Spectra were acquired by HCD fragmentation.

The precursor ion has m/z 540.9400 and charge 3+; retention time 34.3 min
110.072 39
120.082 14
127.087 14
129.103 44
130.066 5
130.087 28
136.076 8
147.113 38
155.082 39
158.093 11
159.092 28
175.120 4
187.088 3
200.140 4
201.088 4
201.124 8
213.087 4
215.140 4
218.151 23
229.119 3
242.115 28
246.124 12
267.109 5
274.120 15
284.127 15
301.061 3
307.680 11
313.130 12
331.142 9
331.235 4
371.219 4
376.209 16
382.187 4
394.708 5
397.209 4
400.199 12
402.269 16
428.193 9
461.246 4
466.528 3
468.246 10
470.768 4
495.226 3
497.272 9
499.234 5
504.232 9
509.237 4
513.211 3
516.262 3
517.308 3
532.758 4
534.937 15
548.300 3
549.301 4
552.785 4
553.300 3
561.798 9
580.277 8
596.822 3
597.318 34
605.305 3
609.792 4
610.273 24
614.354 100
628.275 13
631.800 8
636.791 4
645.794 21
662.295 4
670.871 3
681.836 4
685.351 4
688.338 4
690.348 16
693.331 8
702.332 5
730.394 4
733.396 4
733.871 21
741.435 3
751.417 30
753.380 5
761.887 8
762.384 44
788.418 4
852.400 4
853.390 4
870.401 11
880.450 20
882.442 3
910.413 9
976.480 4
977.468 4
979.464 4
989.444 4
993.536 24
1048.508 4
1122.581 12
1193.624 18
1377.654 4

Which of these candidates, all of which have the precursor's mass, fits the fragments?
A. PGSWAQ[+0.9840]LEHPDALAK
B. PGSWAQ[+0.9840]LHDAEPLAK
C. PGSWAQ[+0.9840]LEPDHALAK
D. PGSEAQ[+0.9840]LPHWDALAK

Best fit: A
Matched ions (b and y): 29 for A, 20 for B, 25 for C and 13 for D.

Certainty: 99%
Assignments:
ion	m/z
y(6)	614.354
y(1)-H2O	129.103
y(14)++	762.384
immonium H	110.072
b(2)	155.082
y(1)	147.113
y(11)++	597.318
y(7)	751.417
y(1)-NH3	130.087
immonium W	159.092
b(3)	242.115
b(11)++	610.273
y(9)	993.536
y(2)	218.151
b(12)++	645.794
y(13)++	733.871
y(8)	880.450
y(11)	1193.624
y(4)	402.269
y(12)++	690.348
y(7)++	376.209
prec-H2O+++	534.937
internal PDA	284.127
internal SW	274.120
a(2)	127.087
b(6)	628.275
internal SW-CO	246.124
a(4)	400.199
internal GSW-H2O	313.130
y(10)	1122.581
y(6)++	307.680
b(8)	870.401
internal PDALA	468.246
y(9)++	497.272
internal GSW	331.142
y(10)++	561.798
b(4)	428.193
b(9)++	504.232
b(13)-H2O++	693.331
y(2)-NH3	201.124
y(14)-H2O++	753.380
b(13)++	702.332
b(5)	499.234
internal EH	267.109
y(7)-H2O	733.396
internal PD	213.087
b(8)-NH3	853.390
b(8)-H2O	852.400
y(10)-H2O++	552.785
y(2)-H2O	200.140
y(3)	331.235
internal PDAL	397.209
b(12)-H2O++	636.791
internal Q[+0.9840]LEH	509.237
y(12)-NH3++	681.836
b(9)-H2O	989.444
internal AQ[+0.9840]	201.088
b(9)-H2O++	495.226
y(5)	517.308